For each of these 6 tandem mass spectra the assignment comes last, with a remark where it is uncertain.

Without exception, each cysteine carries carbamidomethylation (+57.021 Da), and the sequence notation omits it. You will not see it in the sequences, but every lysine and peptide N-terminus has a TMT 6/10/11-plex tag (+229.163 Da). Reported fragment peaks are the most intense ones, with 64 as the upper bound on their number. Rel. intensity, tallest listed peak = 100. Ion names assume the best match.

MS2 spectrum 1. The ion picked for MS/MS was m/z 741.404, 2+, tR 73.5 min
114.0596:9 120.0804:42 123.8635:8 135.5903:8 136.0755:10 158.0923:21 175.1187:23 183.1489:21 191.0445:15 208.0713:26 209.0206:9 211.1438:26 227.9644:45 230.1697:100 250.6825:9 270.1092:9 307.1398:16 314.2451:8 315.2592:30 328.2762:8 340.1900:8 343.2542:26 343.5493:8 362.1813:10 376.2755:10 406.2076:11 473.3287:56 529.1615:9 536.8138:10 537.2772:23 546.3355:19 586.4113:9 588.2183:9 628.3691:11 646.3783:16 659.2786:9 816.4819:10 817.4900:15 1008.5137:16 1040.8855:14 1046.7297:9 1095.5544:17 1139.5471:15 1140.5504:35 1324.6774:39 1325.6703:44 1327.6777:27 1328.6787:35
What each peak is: Imm-F 120.0804, y1-NH3 158.0923, y1 175.1187, intact tag 230.1697, a1 315.2592, b1 343.2542, y5 537.2772, b4-H2O 628.3691, b4 646.3783, b6 816.4819, y10 1008.5137, y11 1139.5471
Putative IDs:
1. IMATLGEGTFGR - 0.95
Modified residues: only the fixed ones; Bond coverage: 6 of 11

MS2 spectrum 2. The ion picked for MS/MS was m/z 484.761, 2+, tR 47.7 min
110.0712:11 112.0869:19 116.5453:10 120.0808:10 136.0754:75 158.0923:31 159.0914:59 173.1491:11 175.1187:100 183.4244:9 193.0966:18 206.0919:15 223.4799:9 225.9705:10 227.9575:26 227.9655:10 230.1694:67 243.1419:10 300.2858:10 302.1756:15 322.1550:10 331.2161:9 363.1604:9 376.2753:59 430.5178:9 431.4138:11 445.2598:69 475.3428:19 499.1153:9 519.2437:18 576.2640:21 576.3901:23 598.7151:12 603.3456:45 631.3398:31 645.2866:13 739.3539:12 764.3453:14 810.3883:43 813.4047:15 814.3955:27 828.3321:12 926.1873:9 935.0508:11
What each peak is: none made
Putative IDs: no confident match

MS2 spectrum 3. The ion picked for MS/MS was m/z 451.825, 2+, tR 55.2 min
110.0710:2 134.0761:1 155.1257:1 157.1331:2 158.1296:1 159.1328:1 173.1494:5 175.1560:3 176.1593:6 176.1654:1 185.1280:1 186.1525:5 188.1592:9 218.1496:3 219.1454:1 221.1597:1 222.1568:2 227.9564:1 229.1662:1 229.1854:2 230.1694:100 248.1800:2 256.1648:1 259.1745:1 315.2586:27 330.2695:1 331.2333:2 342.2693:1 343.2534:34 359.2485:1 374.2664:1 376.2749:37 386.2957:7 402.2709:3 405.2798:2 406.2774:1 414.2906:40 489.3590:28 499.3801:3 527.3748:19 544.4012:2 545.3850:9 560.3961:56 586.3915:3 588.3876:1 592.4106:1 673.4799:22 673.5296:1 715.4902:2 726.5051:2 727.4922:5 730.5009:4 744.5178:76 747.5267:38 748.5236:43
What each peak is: none made
Putative IDs: unidentified

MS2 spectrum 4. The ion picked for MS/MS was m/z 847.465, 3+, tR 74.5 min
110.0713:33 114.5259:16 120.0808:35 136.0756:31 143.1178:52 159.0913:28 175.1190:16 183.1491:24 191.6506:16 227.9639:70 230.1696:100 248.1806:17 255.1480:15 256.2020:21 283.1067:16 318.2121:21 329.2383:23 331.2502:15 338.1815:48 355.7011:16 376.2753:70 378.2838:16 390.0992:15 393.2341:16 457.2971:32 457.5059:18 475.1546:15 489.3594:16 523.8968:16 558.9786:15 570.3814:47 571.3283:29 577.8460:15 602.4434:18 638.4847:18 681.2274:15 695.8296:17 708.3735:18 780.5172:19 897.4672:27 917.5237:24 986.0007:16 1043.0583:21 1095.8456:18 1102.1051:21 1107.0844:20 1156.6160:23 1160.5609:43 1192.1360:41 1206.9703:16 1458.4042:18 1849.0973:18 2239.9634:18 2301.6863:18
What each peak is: Imm-Y 136.0756, y1 175.1190, intact tag 230.1696, b1 329.2383, y2 338.1815, b2 457.2971, b3 570.3814, y5 708.3735, b5 780.5172, b17++ 1102.1051, y9 1160.5609
Putative IDs:
1. VQLPLTETIRPPEEIQEYR - 0.90
Modified residues: only the fixed ones; Bond coverage: 8 of 18; Taxon: Drosophila melanogaster

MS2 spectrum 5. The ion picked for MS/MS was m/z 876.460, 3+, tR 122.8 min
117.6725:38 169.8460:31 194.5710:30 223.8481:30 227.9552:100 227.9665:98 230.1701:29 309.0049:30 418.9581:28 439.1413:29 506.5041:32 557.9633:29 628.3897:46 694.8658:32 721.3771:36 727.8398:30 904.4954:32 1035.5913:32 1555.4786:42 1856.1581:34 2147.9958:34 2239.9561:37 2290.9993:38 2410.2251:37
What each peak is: none made
Putative IDs: not identified

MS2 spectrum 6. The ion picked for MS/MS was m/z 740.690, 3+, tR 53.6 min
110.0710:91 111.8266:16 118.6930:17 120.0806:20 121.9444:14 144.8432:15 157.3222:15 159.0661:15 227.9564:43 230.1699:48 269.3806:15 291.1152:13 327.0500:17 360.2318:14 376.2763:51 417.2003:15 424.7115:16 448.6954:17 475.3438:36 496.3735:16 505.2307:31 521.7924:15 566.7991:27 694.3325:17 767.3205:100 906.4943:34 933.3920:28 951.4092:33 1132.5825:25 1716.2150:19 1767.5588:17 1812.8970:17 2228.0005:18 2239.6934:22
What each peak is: Imm-H 110.0710, Imm-F 120.0806, intact tag 230.1699, y1 376.2763, y2 475.3438, b2 505.2307, y8++ 566.7991, b4 767.3205, y6 906.4943, b6-H2O 933.3920, b6 951.4092, y8 1132.5825
Putative IDs:
1. CDFDPSHPECGDVVK - 0.90
Modified residues: only the fixed ones; Bond coverage: 7 of 14; Taxon: Drosophila melanogaster

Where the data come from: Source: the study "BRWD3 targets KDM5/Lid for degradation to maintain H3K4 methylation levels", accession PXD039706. Species: Drosophila melanogaster. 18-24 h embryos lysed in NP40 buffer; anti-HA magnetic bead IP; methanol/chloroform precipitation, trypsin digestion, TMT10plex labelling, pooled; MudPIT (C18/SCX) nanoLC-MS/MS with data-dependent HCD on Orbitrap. The sample: material: embryos; time: 18-24 h after egg laying; extract: anti-HA immunoprecipitation; mixed conditions: BRWD3-HA IP and Oregon-R control IP, 3 replicates each. enzyme=trypsin. MS instrument: Orbitrap Fusion | fragmentation: HCD.